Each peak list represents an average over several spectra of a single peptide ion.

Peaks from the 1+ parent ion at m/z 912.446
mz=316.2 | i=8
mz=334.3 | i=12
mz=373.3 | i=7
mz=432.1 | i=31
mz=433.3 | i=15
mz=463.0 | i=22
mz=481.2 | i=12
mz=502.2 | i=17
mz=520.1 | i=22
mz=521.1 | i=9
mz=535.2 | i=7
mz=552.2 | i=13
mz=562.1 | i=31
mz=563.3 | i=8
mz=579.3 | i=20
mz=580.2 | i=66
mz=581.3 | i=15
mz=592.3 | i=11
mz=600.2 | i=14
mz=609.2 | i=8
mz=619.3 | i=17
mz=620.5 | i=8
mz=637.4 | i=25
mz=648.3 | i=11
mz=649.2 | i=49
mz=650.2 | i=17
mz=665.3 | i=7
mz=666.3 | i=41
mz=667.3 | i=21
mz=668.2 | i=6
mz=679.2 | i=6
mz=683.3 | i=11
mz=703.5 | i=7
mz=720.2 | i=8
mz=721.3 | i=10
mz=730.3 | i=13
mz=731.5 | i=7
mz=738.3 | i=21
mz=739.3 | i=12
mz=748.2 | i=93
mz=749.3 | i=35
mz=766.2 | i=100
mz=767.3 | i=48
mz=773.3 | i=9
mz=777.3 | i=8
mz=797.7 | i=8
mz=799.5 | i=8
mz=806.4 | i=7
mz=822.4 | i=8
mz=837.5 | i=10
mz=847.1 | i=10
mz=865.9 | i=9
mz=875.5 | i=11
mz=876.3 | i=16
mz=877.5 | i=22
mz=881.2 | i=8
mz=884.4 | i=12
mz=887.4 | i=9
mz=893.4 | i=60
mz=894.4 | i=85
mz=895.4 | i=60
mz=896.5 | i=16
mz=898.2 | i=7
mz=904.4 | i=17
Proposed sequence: FVSFVGEQ (high, 99%)
Mods: none; Share of listed intensity explained: 57%; Species: Escherichia coli
What each peak is: 432.1: y4; 481.2: b4; 552.2: a5; 562.1: b5-H2O or y5-NH3; 579.3: y5; 580.2: b5; 581.3: b5 M+1; 609.2: a6; 619.3: b6-H2O; 637.4: b6; 648.3: y6-H2O; 649.2: y6-NH3; 650.2: y6-NH3 M+1; 666.3: y6; 667.3: y6 M+1; 738.3: a7; 748.2: b7-H2O; 749.3: b7-H2O M+1; 766.2: b7; 767.3: b7 M+1; 894.4: prec-H2O

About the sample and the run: Sample source (organism): Escherichia coli. The fragmentation method was CID. Fragment tolerance: 0.5 m/z.